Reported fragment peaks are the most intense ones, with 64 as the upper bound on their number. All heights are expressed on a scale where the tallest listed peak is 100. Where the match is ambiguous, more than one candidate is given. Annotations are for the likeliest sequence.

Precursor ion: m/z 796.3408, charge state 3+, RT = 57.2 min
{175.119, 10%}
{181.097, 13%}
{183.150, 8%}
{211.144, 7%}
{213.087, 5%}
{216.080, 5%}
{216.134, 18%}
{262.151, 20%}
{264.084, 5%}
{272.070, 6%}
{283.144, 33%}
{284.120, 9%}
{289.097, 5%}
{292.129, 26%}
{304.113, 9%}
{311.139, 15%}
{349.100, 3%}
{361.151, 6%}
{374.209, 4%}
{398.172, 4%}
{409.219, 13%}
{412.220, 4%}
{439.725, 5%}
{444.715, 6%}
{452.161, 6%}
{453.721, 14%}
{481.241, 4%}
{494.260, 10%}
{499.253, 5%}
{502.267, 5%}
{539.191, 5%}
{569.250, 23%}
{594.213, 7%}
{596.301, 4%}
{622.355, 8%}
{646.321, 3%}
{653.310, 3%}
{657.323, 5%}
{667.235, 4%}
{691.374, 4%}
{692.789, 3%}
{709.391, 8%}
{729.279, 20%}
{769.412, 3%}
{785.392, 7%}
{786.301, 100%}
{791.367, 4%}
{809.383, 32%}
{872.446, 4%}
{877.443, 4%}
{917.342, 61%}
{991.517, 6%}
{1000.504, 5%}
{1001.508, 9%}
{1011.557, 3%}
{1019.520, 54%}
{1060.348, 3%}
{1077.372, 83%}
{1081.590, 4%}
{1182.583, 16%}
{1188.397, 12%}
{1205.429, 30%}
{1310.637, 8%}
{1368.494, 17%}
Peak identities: {"y6": 786.301, "y8": 1077.372, "y7": 917.342, "b9": 1019.520, "a2": 283.144, "b7": 809.383, "y9": 1205.429, "int YQ": 292.129, "y4": 569.250, "y5": 729.279, "y2": 262.151, "int SK": 216.134, "y10": 1368.494, "b10": 1182.583, "b2": 311.139, "b8 2+": 453.721, "y3": 409.219, "y9-NH3": 1188.397, "y1": 175.119, "int PDAPI": 494.260, "b9-H2O": 1001.508, "int PI-CO": 183.150, "b11": 1310.637, "int PI": 211.144, "y9-H2O 2+": 594.213, "b8-H2O 2+": 444.715, "int YQC[+57.0215]": 452.161, "int PD": 213.087, "int PDAPIY": 657.323, "int PIYQ": 502.267, "int QC[+57.0215]": 289.097, "y8 2+": 539.191, "int KPDA": 412.220, "b7-H2O": 791.367, "int PIY": 374.209, "b3": 398.172, "y8-NH3": 1060.348, "int C[+57.0215]MG": 349.100}
Putative IDs: {"YFSKPDAPIYQC[+57.0215]MGC[+57.0215]C[+57.0215]FSR": "99%"}
Elemental formula: C104H151N27O30S4; Calculated mass: 2386.0003 Da; Matched intensity: 83%; Precursor neutral mass: 2386.001 Da; Residues the ladder does not order: Y1-F2, K4-A7

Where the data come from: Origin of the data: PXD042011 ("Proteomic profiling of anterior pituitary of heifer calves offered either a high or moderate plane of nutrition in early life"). organism=Bos taurus. Sample conditions: material: anterior pituitary; treatment: high plane of nutrition; time: 21 weeks of age. Enzymatic digestion was performed using trypsin. Fragmentation was carried out by HCD, with Q Exactive HF as the instrument.